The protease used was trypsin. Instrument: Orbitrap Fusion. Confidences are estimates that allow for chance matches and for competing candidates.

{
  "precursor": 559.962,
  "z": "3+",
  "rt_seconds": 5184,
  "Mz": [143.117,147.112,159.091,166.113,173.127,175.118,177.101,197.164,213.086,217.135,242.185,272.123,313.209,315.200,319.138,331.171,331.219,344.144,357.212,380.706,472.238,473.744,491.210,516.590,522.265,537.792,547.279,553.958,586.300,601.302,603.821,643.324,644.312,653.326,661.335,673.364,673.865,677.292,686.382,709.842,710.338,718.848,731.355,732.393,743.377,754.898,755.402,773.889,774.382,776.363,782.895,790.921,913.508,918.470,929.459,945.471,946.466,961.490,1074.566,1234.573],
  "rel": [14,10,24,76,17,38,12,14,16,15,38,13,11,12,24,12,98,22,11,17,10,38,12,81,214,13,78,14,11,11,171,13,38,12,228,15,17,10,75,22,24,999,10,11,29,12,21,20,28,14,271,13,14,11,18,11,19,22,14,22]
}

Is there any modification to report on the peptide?
No modification to report.

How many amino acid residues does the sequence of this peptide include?
Residue count: 14.

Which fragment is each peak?
175.118,y1
331.219,y2
166.113,y2²⁺
661.335,y6
331.171,y6²⁺
380.706,y7²⁺
473.744,y8²⁺
547.279,y9²⁺
603.821,y10²⁺
718.848,y12²⁺
782.895,y13²⁺
522.265,y13³⁺
242.185,b2
357.212,b3
472.238,b4
732.393,b6
918.470,b7
1074.566,b9
313.209,y2-H2O
586.300,y5-H2O
643.324,y6-H2O
644.312,y6-NH3
743.377,y7-NH3
929.459,y8-NH3
709.842,y12-H2O²⁺
710.338,y12-NH3²⁺
773.889,y13-H2O²⁺
774.382,y13-NH3²⁺
553.958,parent-H2O³⁺
344.144,internal-DDL
491.210,internal-DDLF
159.091,immonium W

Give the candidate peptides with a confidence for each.
IKDDLFWVGGTDRR
Assignment confidence: 0.99